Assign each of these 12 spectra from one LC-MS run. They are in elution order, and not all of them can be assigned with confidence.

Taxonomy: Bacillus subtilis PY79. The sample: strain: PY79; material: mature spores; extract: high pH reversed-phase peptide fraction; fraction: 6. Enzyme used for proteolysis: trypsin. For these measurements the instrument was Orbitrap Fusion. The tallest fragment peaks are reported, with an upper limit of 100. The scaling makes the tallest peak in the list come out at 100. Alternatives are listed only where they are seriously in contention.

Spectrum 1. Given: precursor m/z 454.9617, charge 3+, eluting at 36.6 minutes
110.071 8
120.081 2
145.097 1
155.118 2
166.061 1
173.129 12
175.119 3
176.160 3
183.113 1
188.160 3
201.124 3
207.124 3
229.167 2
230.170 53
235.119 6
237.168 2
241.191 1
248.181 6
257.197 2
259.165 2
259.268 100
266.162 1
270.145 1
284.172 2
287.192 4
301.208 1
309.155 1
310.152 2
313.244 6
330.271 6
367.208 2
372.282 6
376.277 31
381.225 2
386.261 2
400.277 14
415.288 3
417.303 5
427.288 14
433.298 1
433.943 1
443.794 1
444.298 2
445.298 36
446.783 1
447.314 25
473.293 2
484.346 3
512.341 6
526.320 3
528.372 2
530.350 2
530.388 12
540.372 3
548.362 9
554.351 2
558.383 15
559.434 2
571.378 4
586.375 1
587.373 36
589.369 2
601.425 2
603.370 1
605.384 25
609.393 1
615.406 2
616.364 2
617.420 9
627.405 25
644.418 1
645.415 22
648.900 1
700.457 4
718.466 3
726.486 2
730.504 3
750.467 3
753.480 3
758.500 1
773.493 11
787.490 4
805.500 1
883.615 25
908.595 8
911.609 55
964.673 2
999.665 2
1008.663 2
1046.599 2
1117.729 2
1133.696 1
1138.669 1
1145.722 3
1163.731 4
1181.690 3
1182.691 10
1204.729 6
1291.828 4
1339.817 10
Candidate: K(+229.16)SISLGTAK(+229.16) (high, 98%)
Formula: C55[13C]8H113N13[15N]2O17
Backbone bonds with an ion: 7 of 8
Source protein: Probable fructose-bisphosphate aldolase (fbaA, P13243)
Peak annotations:
376.28,y1
447.31,y2
548.36,y3
605.38,y4
718.47,y5
805.50,y6
445.30,b2
558.38,b3
645.42,b4
758.50,b5
530.35,y3-H2O
587.37,y4-H2O
700.46,y5-H2O
787.49,y6-H2O
427.29,b2-H2O
540.37,b3-H2O
627.41,b4-H2O
330.27,a1
417.30,a2
530.39,a3
617.42,a4
730.50,a5
230.17,tag ion

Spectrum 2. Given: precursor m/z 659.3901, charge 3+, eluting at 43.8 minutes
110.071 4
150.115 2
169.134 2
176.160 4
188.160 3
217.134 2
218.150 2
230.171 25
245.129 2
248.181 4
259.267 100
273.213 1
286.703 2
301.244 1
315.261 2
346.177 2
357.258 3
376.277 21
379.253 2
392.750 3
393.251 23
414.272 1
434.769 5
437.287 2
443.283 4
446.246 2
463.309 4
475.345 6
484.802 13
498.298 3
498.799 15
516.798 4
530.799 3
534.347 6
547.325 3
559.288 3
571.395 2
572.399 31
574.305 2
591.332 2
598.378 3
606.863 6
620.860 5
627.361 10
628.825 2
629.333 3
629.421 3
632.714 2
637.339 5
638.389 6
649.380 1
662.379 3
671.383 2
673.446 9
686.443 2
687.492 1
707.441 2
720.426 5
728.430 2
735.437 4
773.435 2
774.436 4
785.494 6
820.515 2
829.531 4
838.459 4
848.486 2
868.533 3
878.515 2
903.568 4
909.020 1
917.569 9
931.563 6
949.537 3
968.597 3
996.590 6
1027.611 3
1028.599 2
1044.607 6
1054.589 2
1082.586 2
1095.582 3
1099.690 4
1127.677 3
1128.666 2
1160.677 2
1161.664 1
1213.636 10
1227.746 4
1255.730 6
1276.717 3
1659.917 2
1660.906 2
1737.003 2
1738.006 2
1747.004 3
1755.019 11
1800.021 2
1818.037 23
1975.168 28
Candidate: (+229.16)-SEQK(+229.16)PVQWASK(+229.16) picked at isotope +1 (fairly high, 90%)
Formula: C81[13C]12H150N19[15N]3O24
Backbone bonds with an ion: 8 of 10
Source protein: Uncharacterized sodium-dependent transporter YhdH (yhdH, O07577)
Peak annotations:
376.28,y1
463.31,y2
534.35,y3
720.43,y4
848.49,y5
1044.61,y7
446.25,b2
574.31,b3
931.56,b4
1127.68,b6
903.57,a4
1099.69,a6
1975.17,p
230.17,tag ion

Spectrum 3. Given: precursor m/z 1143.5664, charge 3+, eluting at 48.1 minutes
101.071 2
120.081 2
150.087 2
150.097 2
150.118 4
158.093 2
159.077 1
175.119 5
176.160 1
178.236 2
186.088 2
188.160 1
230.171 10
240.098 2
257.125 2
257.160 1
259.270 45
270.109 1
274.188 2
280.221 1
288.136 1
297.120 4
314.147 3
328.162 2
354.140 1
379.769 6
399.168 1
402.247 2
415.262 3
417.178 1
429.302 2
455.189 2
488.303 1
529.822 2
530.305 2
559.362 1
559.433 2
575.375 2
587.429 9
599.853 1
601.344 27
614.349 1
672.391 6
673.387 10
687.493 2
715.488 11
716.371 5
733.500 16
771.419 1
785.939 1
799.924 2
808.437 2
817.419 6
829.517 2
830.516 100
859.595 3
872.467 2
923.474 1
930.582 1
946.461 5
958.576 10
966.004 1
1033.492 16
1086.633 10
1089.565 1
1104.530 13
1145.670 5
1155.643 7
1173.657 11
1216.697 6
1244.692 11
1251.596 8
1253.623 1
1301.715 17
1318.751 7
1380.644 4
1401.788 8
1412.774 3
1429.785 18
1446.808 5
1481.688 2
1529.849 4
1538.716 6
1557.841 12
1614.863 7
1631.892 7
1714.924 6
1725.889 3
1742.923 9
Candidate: (+229.16)-K(+229.16)QNQ(+0.98)QSAGQQGQFGTEFASETDAQQVR picked at isotope +1 (medium, 65%) / (+229.16)-K(+229.16)QN(+0.98)QQSAGQQGQ(+0.98)FGTEFASETDAQQVR (very low, 20%)
Source protein: Small, acid-soluble spore protein gamma-type (sspE, P07784)
Peak annotations, assuming the first:
175.12,y1
274.19,y2
402.25,y3
530.31,y4
601.34,y5
716.37,y6
817.42,y7
946.46,y8
1033.49,y9
1104.53,y10
1251.60,y11
1380.64,y12
1481.69,y13
1538.72,y14
587.43,b1
715.49,b2
958.58,b4
1086.63,b5
1173.66,b6
1244.69,b7
1301.72,b8
1429.79,b9
1557.84,b10
1614.86,b11
1742.92,b12
158.09,y1-NH3
257.16,y2-NH3
1725.89,b12-NH3
559.43,a1
687.49,a2
930.58,a4
1145.67,a6
1401.79,a9
1529.85,a10
1714.92,a12
159.08,int SA
186.09,int GQ
257.13,int QQ
314.15,int GQQ
328.16,int AQQ
101.07,Q immonium
120.08,F immonium
230.17,tag ion

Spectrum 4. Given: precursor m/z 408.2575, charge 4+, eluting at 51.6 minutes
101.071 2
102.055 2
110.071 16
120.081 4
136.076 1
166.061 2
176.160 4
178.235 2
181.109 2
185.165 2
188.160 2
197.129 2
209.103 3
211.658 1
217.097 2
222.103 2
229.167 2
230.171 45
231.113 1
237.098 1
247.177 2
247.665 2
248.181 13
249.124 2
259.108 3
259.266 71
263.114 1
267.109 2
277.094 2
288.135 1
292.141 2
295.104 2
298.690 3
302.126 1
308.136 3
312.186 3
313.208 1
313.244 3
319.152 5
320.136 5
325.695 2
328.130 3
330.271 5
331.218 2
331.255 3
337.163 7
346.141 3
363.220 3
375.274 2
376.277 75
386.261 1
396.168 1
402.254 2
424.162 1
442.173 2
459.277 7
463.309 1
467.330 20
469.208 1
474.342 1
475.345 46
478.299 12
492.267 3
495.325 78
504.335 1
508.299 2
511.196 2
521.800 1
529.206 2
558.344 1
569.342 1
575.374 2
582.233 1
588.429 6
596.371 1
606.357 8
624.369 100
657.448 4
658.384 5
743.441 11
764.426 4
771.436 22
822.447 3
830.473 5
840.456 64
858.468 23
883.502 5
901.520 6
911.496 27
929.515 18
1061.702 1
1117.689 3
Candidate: K(+229.16)HEFSALLVK(+229.16) (high, 98%)
Formula: C71[13C]8H130N16[15N]2O18
Backbone bonds with an ion: 8 of 9
Source protein: 1-pyrroline-5-carboxylate dehydrogenase 2 (putC, P94391)
Peak annotations:
376.28,y1
475.35,y2
588.43,y3
495.33,b2
624.37,b3
771.44,b4
858.47,b5
929.52,b6
521.80,b7^2
1117.69,y8-H2O
478.30,b2-NH3
606.36,b3-H2O
840.46,b5-H2O
911.50,b6-H2O
569.34,b8-H2O^2
330.27,a1
467.33,a2
596.37,a3
743.44,a4
830.47,a5
267.11,int HE
102.06,E immonium
110.07,H immonium
120.08,F immonium
230.17,tag ion

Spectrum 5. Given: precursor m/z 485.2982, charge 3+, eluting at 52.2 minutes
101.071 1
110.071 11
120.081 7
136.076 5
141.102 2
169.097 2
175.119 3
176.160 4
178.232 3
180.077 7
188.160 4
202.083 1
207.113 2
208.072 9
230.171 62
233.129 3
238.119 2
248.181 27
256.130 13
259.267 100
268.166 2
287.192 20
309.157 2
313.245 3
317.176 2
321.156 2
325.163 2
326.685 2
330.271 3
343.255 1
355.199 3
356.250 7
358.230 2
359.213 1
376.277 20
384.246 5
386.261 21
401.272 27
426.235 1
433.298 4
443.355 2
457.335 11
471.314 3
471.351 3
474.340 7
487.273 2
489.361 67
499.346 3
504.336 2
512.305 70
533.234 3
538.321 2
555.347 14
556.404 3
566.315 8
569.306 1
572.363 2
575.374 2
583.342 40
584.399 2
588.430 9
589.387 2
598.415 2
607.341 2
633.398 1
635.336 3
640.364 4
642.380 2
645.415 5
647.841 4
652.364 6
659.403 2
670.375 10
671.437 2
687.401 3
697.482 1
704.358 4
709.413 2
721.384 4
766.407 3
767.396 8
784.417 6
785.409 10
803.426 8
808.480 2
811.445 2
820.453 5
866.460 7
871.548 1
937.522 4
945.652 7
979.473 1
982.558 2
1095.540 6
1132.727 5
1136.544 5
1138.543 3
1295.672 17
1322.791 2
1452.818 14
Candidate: no peptide assigned

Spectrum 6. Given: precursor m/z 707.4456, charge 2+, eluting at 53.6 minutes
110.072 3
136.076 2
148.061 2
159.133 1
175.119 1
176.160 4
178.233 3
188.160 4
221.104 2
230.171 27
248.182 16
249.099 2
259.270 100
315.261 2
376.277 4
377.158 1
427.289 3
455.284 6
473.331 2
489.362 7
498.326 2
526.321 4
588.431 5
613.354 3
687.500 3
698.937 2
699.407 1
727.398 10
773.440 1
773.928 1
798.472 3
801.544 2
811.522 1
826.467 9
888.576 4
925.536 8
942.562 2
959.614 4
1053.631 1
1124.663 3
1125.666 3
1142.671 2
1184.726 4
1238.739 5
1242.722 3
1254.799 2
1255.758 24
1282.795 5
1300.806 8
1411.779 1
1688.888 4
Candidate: (+229.16)-PQASNVVK(+229.16)L (high, 99%)
Formula: C58[13C]8H114N14[15N]2O17
Backbone bonds with an ion: 7 of 8
Source protein: Cold shock protein CspD (cspD, P51777)
Termini: one end was not made by the enzyme
Peak annotations:
489.36,y2
588.43,y3
687.50,y4
801.54,y5
888.58,y6
959.61,y7
455.28,b2
526.32,b3
613.35,b4
727.40,b5
826.47,b6
925.54,b7
1282.80,b8
427.29,a2
498.33,a3
699.41,a5
798.47,a6
1254.80,a8
698.94,p-NH3^2
230.17,tag ion

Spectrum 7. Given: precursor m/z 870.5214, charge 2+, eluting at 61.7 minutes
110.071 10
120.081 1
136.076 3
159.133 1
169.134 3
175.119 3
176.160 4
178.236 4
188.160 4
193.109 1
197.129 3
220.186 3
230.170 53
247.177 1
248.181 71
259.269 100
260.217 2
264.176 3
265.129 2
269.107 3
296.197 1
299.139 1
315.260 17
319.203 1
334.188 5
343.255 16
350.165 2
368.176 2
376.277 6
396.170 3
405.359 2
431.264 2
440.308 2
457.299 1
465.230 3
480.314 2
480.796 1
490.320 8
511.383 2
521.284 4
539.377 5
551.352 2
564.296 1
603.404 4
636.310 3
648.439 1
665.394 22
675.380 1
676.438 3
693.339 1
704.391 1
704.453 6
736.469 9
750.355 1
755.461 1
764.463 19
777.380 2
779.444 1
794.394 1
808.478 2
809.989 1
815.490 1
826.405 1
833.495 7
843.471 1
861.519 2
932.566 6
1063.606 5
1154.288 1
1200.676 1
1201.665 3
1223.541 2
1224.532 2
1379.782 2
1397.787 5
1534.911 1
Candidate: (+229.16)-IPVHMVETINK(+229.16) picked at isotope +1 (high, 99%)
Formula: C73[13C]8H137N17[15N]2O20S
Backbone bonds with an ion: 10 of 10
Source protein: RNA polymerase sigma factor SigA (sigA, P06224)
Peak annotations:
376.28,y1
490.32,y2
603.40,y3
704.45,y4
833.50,y5
932.57,y6
1063.61,y7
343.26,b1
440.31,b2
539.38,b3
676.44,b4
815.49,y5-H2O
315.26,a1
511.38,a3
648.44,a4
334.19,int PVH
368.18,int VHM
465.23,int PVHM
564.30,int PVHMV
693.34,int PVHMVE
110.07,H immonium
230.17,tag ion

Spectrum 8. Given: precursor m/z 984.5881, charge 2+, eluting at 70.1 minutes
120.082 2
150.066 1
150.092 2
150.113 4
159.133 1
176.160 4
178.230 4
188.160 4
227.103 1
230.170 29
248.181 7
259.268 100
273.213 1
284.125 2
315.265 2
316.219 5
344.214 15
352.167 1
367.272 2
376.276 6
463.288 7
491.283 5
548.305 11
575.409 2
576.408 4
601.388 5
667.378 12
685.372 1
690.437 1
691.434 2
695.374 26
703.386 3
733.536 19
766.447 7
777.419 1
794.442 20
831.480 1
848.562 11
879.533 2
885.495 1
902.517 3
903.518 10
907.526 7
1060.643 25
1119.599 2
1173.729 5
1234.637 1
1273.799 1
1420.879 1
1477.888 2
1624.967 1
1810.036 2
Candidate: (+229.16)-NFGFVIPDDK(+229.16)K(+229.16) picked at isotope +1 (high, 99%)
Formula: C84[13C]12H150N17[15N]3O23
Backbone bonds with an ion: 9 of 10
Source protein: Ribonuclease R (rnr, O32231)
Peak annotations:
376.28,y1
733.54,y2
848.56,y3
1060.64,y5
1173.73,y6
344.21,b1
491.28,b2
548.31,b3
695.37,b4
794.44,b5
907.53,b6
1119.60,b8
1234.64,b9
777.42,b5-NH3
316.22,a1
463.29,a2
667.38,a4
766.45,a5
879.53,a6
352.17,int FGF
685.37,int PDDK(+229.16)
120.08,F immonium
230.17,tag ion

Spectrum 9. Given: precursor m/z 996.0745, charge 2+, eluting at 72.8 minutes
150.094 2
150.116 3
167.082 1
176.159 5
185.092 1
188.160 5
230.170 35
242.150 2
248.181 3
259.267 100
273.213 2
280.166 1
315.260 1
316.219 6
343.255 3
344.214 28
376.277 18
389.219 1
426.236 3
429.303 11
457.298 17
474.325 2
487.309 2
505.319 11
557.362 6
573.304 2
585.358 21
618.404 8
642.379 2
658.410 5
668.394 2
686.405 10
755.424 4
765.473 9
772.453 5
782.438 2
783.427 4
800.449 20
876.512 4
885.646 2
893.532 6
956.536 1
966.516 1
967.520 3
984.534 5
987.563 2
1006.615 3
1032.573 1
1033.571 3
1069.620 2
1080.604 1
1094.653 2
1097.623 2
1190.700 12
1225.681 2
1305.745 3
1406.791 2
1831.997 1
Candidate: (+229.16)-NLQTNPSIQFLEK(+229.16) picked at isotope +1 (high, 99%)
Formula: C84[13C]8H150N20[15N]2O26
Backbone bonds with an ion: 11 of 12
Source protein: HTH-type transcriptional regulator SinR (sinR, P06533)
Peak annotations:
376.28,y1
505.32,y2
618.40,y3
765.47,y4
893.53,y5
1006.62,y6
1190.70,y8
344.21,b1
457.30,b2
585.36,b3
686.41,b4
800.45,b5
984.53,b7
1097.62,b8
1225.68,b9
487.31,y2-H2O
876.51,y5-NH3
668.39,b4-H2O
782.44,b5-H2O
783.43,b5-NH3
966.52,b7-H2O
316.22,a1
429.30,a2
557.36,a3
658.41,a4
772.45,a5
956.54,a7
1069.62,a8
167.08,int PS-H2O
185.09,int PS
242.15,int LQ
389.22,int IQF
426.24,int PSIQ
573.30,int PSIQF
230.17,tag ion
967.52,b7-H2O isotope

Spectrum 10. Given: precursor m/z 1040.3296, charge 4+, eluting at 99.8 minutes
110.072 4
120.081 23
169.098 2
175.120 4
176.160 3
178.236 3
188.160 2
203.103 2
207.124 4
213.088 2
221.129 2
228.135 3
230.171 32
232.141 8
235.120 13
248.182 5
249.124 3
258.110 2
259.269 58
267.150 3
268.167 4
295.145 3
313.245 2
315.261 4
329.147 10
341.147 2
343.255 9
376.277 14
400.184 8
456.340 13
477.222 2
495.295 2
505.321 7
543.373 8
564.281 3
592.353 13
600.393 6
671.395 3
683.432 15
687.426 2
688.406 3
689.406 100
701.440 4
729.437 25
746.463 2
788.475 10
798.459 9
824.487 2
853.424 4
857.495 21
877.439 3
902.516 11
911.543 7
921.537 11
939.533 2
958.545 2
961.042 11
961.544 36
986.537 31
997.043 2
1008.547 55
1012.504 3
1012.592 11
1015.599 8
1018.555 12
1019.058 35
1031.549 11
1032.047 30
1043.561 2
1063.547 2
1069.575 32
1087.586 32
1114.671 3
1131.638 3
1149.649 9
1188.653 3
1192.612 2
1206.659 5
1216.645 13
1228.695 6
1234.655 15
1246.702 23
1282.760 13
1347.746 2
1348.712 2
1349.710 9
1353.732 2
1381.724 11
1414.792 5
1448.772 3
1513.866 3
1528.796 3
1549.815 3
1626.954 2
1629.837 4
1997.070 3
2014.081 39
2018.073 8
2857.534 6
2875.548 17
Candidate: (+229.16)-LISGEQETFFFTPHTIDK(+229.16)PLDPAVLNVPSEK(+229.16) picked at isotope +1 (high, 99%)
Formula: C184[13C]12H305N40[15N]3O55
Backbone bonds with an ion: 21 of 30
Source protein: Poly(glycerol-phosphate) alpha-glucosyltransferase (tagE, P13484)
Peak annotations:
376.28,y1
505.32,y2
592.35,y3
689.41,y4
788.48,y5
902.52,y6
1015.60,y7
1114.67,y8
1282.76,y10
343.26,b1
456.34,b2
543.37,b3
600.39,b4
729.44,b5
857.50,b6
986.54,b7
1087.59,b8
1234.66,b9
1381.72,b10
1528.80,b11
1629.84,b12
2875.55,b21
671.40,y4-H2O
1069.58,b8-H2O
1216.65,b9-H2O
2857.53,b21-H2O
315.26,a1
701.44,a5
958.55,a7
1206.66,a9
1353.73,a10
169.10,int PA
207.12,int PH-CO
213.09,int DP
221.13,int TF-CO
228.14,int LN
235.12,int PH
249.12,int TF
258.11,int EQ
267.15,int FF-CO
268.17,int PAV
295.15,int FF
495.30,int PAVLN
564.28,int PHTID
683.43,int IDK(+229.16)P
687.43,int TIDK(+229.16)
921.54,int PHTIDK(+229.16)
110.07,H immonium
120.08,F immonium
230.17,tag ion

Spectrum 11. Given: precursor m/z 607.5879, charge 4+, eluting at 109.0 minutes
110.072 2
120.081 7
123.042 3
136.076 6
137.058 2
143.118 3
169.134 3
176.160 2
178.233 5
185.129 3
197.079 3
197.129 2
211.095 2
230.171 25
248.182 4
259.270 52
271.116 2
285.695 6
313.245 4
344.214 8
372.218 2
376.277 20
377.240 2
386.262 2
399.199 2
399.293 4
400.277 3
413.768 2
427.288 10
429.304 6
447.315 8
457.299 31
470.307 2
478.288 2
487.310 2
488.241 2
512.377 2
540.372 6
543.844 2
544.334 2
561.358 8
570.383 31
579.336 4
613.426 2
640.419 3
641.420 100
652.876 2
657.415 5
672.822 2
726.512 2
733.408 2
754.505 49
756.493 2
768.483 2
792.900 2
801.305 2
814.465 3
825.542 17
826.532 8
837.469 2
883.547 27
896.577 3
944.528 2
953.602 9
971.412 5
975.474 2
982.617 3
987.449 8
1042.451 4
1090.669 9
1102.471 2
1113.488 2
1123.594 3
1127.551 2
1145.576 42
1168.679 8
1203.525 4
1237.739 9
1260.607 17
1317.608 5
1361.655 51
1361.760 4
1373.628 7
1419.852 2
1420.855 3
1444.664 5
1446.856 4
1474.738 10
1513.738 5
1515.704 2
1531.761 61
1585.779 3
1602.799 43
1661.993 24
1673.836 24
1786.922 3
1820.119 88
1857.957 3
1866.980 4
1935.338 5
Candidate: (+229.16)-NIIALAAGITDGLGYGDNAK(+229.16) with a sodium ion in place of a proton (+21.982 Da); the site is not settled (fairly high, 90%)
Source protein: Glycerol-3-phosphate dehydrogenase [NAD(P)+] (gpsA, P46919)
Peak annotations:
376.28,y1
447.32,y2
561.36,y3
733.41,y5
1123.59,y9
1260.61,y10
1361.66,y11
1474.74,y12
1531.76,y13
1602.80,y14
1673.84,y15
1786.92,y16
1857.96,y17
344.21,b1
457.30,b2
570.38,b3
641.42,b4
754.51,b5
825.54,b6
896.58,b7
953.60,b8
1361.76,b12
1866.98,b17
544.33,y3-NH3
672.82,y11-NH3^2
1513.74,y13-H2O
1585.78,y14-NH3
792.90,y14-H2O^2
429.30,a2
613.43,a4
726.51,a5
185.13,int IA
136.08,Y immonium
230.17,tag ion

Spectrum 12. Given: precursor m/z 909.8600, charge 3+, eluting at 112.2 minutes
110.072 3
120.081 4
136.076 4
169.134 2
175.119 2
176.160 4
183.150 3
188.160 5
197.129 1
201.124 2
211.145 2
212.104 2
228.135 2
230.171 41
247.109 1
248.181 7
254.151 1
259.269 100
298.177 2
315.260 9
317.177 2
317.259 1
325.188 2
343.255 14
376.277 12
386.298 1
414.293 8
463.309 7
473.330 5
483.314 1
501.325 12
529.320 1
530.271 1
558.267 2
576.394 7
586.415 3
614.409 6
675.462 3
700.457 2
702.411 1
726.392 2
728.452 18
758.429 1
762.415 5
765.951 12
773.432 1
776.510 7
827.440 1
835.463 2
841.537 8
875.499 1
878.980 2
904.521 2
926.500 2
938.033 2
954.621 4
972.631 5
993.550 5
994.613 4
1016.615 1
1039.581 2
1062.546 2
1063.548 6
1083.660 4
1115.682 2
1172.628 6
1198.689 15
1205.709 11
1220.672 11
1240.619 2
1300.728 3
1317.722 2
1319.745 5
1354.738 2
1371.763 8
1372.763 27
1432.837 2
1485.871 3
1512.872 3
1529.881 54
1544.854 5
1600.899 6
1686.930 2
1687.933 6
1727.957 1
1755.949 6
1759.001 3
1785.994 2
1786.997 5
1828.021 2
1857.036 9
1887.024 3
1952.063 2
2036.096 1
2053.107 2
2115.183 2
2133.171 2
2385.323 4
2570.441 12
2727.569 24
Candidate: not identified